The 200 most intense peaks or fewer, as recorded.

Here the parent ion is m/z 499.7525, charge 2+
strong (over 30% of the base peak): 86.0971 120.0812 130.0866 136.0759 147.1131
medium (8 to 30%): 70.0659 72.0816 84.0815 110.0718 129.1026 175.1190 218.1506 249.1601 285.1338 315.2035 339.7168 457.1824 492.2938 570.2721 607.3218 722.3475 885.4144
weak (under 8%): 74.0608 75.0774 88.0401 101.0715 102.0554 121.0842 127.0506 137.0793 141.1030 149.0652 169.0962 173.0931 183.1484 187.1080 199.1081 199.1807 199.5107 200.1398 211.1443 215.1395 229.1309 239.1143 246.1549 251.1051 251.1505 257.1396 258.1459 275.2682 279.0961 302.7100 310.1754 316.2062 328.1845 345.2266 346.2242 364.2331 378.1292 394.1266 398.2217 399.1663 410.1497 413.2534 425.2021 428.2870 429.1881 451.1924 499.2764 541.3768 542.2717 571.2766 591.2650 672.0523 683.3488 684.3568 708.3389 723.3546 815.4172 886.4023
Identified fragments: 72.0816: imm(V); 86.0971: imm(L/I); 88.0401: imm(D); 120.0812: imm(F); 121.0842: imm(F) isotope; 136.0759: imm(Y); 137.0793: imm(Y) isotope; 175.1190: y1; 229.1309: y2-NH3; 246.1549: y2; 249.1601: a2; 251.1051: YD-CO internal; 279.0961: YD internal; 345.2266: y3; 378.1292: DDF internal; 394.1266: YDD internal; 492.2938: y4; 607.3218: y5; 722.3475: y6; 723.3546: y6 isotope; 885.4144: y7
Peptide call: IYDDFVAR 99%
Modified residues: none
Error: +3.6 ppm
Matched intensity: 46%
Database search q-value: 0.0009
From protein: Aldehyde dehydrogenase domain-containing protein (alh-1, Q20780)
Taxon: Caenorhabditis elegans
Stretches of unproven order: none

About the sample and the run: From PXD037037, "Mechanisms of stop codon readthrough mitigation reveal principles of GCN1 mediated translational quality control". The study's record names Caenorhabditis elegans and Homo sapiens. Proteolytic enzyme: trypsin. Tandem mass spectra were obtained on Q Exactive HF by means of HCD fragmentation.